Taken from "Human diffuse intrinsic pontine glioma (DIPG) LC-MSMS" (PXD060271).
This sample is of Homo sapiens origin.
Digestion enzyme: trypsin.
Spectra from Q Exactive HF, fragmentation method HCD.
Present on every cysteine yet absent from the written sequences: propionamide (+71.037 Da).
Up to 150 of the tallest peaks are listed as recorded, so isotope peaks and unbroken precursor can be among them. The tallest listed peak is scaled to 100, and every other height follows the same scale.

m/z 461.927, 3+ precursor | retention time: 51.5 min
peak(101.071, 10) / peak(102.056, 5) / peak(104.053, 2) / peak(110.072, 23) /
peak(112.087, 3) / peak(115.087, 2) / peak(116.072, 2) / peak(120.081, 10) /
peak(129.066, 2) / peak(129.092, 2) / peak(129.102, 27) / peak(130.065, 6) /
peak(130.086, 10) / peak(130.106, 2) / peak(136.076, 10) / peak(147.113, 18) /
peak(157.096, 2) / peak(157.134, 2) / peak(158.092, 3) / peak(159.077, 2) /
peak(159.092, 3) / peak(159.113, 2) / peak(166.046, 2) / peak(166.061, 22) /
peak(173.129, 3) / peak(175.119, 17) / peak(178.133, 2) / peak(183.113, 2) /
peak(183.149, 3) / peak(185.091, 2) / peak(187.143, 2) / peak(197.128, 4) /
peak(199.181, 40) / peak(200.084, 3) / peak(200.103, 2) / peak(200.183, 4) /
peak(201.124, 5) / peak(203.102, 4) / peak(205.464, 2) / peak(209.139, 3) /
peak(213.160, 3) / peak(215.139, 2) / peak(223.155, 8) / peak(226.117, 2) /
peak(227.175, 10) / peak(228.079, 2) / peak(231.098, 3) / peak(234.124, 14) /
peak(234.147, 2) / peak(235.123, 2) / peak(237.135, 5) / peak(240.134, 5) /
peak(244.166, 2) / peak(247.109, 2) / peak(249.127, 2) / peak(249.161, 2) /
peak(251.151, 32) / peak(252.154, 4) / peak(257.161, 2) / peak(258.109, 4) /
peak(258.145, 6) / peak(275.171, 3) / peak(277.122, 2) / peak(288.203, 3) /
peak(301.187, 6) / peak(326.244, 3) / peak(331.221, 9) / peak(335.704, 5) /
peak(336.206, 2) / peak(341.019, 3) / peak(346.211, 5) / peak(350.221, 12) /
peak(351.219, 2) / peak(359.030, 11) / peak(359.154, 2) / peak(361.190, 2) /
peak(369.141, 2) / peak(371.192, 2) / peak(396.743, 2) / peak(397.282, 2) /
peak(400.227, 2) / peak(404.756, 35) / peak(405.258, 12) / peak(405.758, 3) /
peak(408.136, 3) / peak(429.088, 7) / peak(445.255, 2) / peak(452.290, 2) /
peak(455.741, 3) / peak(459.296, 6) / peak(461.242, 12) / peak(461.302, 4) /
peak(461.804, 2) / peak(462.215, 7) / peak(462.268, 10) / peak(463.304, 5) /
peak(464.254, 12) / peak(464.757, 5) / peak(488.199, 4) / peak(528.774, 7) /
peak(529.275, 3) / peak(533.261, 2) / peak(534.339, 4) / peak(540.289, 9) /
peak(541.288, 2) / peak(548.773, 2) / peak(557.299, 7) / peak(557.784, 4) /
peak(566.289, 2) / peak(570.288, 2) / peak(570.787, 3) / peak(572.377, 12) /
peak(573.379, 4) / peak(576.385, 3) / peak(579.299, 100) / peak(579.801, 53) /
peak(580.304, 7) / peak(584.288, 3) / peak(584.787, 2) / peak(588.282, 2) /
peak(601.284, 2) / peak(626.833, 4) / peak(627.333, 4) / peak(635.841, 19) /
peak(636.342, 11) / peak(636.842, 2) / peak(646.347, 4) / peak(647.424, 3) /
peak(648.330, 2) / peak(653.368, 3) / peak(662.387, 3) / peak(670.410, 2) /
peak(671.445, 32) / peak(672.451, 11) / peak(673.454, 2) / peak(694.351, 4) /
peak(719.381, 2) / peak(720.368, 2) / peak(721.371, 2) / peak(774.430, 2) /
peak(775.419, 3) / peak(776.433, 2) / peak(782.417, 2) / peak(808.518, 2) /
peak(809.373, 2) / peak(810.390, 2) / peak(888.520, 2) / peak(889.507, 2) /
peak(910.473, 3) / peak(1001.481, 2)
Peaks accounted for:
m/z 175.119: y1 +R
m/z 331.221: y2 +R
m/z 335.704: y5++ +LPE
m/z 400.227: y6++ +E
m/z 464.254: y7++ +Q
m/z 528.774: y8++ +E
m/z 579.299: y9++ +T
m/z 635.841: y10++ +I
m/z 227.175: b2 +LI
m/z 158.092: y1-NH3
m/z 540.289: y4-NH3
m/z 653.368: y5-NH3
m/z 782.417: y6-NH3
m/z 910.473: y7-NH3
m/z 455.741: y7-NH3++
m/z 570.288: y9-H2O++
m/z 570.787: y9-NH3++
m/z 626.833: y10-H2O++
m/z 199.181: a2
m/z 359.154: int TEQ
m/z 371.192: int QEL
m/z 488.199: int TEQE
m/z 101.071: imm. Q
m/z 102.056: imm. E
m/z 112.087: imm. R-NH3
m/z 200.183: a2 M+1
m/z 336.206: y5++ M+1
m/z 464.757: y7++ M+1
m/z 529.275: y8++ M+1
m/z 541.288: y4-NH3 M+1
m/z 579.801: y9++ M+1
m/z 580.304: y9++ M+2
m/z 627.333: y10-H2O++ M+1
m/z 636.342: y10++ M+1
m/z 636.842: y10++ M+2
Best match: LITEQELPERR
Conf.: firm, 99%
PTMs: none; Calculated mass: 1382.7518 Da; Matched intensity: 39%; Organism: Homo sapiens; Neutral mass: 1382.759 Da; Order taken from the database: L7-E9